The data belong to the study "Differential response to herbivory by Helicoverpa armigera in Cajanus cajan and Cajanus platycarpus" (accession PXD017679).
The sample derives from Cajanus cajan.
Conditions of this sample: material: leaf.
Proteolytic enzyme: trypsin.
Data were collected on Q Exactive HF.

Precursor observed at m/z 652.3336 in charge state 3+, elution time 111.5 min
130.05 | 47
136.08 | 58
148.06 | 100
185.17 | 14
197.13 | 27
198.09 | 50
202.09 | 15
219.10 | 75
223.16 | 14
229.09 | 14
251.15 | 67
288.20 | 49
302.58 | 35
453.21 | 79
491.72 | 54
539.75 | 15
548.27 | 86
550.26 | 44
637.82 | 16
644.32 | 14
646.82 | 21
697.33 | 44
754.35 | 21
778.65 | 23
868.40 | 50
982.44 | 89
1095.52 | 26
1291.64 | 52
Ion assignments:
148.06 → y1
219.10 → y2
251.15 → b2
453.21 → b4
550.26 → b5
697.33 → b6
754.35 → b7
868.40 → b8
982.44 → b9
491.72 → b9++
1095.52 → b10
548.27 → b10++
130.05 → y1-H2O
539.75 → b10-NH3++
1291.64 → b12-H2O
646.82 → b12-NH3++
223.16 → a2
229.09 → internal NN
First choice: HLSDPFGNNLLTVIAGSAE, probability 99%
PTMs: none
Molecular formula: C86H135N23O29
Mass error: -0.3 ppm
Matched intensity: 75%
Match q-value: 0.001
Neutral mass: 1953.979 Da
Termini: one end was not made by the enzyme
Order not fixed by the main ion series: H1-L2, S3-D4, L11-S17